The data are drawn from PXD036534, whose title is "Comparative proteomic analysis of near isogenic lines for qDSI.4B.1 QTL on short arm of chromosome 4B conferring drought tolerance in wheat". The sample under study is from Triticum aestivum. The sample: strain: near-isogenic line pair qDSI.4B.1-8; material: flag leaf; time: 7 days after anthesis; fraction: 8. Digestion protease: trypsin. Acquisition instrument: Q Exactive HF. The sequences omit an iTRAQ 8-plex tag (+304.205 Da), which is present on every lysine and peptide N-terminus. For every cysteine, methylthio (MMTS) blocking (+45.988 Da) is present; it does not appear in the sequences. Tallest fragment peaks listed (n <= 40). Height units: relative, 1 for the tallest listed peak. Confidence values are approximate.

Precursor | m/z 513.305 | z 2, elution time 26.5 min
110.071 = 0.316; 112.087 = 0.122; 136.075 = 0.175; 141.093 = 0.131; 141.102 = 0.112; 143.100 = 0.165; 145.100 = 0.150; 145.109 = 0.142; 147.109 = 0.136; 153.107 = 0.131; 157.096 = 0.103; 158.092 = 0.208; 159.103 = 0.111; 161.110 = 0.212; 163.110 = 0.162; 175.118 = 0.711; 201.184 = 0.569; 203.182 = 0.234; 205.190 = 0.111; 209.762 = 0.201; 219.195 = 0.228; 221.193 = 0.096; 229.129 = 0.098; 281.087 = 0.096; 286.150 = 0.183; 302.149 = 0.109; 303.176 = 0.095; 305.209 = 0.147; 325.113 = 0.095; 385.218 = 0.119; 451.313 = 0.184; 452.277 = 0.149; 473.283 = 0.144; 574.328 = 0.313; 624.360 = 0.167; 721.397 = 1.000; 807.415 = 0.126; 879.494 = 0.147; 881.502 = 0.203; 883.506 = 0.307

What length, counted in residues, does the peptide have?
The peptide has 7 residues.

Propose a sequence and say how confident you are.
FTAVGAR
Match confidence: 0.99

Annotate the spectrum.
imm(R-NH3) 112.087
y1-NH3 158.092
y1 175.118
y2-NH3 229.129
y3-NH3 286.150
y3 303.176
cleaved tag 305.209
y4-NH3 385.218
b1 452.277
y5 473.283
y6 574.328
b3 624.360

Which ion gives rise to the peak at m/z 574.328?
At m/z 574.328 the ion is y6, which denotes the last 6 residues (TAVGAR), charge 1+.

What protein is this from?
AAA+ ATPase domain-containing protein (LOC123150286, A0A3B6RFT6), residues 247 to 253; the same sequence is also encoded elsewhere (other genes: 7).

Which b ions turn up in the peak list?
b1 and b3.

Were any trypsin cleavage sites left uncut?
Zero missed sites.